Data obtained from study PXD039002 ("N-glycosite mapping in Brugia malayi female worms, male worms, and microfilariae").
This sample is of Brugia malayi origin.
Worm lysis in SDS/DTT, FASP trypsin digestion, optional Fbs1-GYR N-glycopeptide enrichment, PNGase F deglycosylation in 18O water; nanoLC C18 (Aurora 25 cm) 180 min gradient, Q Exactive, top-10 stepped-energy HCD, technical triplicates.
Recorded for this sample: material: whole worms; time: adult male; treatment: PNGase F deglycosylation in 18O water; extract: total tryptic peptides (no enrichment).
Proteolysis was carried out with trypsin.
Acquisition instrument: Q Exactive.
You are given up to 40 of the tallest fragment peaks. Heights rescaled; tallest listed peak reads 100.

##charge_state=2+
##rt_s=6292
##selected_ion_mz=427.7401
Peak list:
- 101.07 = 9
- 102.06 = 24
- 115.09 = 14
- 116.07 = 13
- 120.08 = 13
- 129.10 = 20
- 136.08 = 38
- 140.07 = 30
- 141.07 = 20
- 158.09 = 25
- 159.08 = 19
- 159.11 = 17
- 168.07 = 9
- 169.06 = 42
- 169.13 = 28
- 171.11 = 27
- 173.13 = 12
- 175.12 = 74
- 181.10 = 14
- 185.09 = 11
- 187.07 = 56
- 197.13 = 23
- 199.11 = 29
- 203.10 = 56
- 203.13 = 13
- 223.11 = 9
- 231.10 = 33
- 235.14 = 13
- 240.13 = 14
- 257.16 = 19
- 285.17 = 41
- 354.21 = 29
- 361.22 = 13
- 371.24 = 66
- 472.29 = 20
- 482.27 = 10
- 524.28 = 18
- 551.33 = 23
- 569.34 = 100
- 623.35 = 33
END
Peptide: EGVPTPVR - almost certain, 99%
Formula: C37H63N11O12; Mass error: -0.1 ppm; Intensity explained: 61%
Labelled peaks:
102.06  a1
158.09  y1-NH3
159.08  a2
169.06  b2-H2O
169.13  internal VP-CO
171.11  internal PT-CO
175.12  y1
181.10  internal PT-H2O
187.07  b2
197.13  internal VP
199.11  internal PT
257.16  y2-NH3
285.17  y5²⁺
354.21  y3-NH3
371.24  y3
472.29  y4
551.33  y5-H2O
569.34  y5